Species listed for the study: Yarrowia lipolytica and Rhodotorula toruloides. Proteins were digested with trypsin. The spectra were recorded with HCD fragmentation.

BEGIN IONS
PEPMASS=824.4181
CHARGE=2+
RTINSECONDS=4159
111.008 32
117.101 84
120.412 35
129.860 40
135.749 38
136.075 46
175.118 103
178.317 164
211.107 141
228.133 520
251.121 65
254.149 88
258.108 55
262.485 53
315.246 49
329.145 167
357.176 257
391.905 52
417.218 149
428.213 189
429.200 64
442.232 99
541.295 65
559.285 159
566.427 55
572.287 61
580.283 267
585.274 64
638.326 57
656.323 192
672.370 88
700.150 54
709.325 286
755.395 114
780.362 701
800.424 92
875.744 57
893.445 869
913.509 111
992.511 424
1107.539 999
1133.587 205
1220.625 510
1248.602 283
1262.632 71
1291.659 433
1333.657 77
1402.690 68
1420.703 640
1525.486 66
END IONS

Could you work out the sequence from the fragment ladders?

Precursor m/z 824.4181, charge 2+, neutral mass 1646.822 Da.

From a start of water plus a proton (19.018), the y ions read from the C-terminal end:
y1 175.118: +156.100 = R
y3 417.218: +242.100 = maybe N + Q; order not shown
y4 580.283: +163.065 = Y
y5 709.325: +129.042 = E
y6 780.362: +71.037 = A
y7 893.445: +113.083 = L/I
y8 992.511: +99.066 = V
y9 1107.539: +115.028 = D
y10 1220.625: +113.086 = L/I
y11 1291.659: +71.034 = A
y12 1420.703: +129.044 = E
Difference between MH+ and the last y ion: 227.13 = maybe A + R, or L/I + N, or Q + V; order not shown

Here is the b series, read from the N-terminus and starting from a proton (1.007):
b2 228.133: +227.126 = maybe A + R, or L/I + N, or Q + V; order not shown
b3 357.176: +129.043 = E
b4 428.213: +71.037 = A
b5 541.295: +113.082 = L/I
b6 656.323: +115.028 = D
b7 755.395: +99.072 = V

Combined: [227.126]EALDVLAEY[242.100]R. These steps give only the mass of each gap. L = Leu or Ile.

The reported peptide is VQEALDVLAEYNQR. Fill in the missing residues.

- VQ: calculated 227.127, observed 227.126
- NQ: calculated 242.102, observed 242.100
The whole peptide comes to 1646.826 Da, against 1646.822 measured.

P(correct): 0.99
Ions assigned:
| m/z | ion |
|---|---|
| 136.075 | immonium Y |
| 175.118 | y1 |
| 211.107 | b2-17 |
| 228.133 | b2 |
| 258.108 | internal QE |
| 329.145 | internal QEA |
| 357.176 | b3 |
| 417.218 | y3 |
| 428.213 | b4 |
| 429.200 | internal EALD |
| 442.232 | internal QEAL |
| 541.295 | b5 |
| 580.283 | y4 |
| 656.323 | b6 |
| 709.325 | y5 |
| 755.395 | b7 |
| 780.362 | y6 |
| 893.445 | y7 |
| 992.511 | y8 |
| 1107.539 | y9 |
| 1220.625 | y10 |
| 1291.659 | y11 |
| 1402.690 | y12-18 |
| 1420.703 | y12 |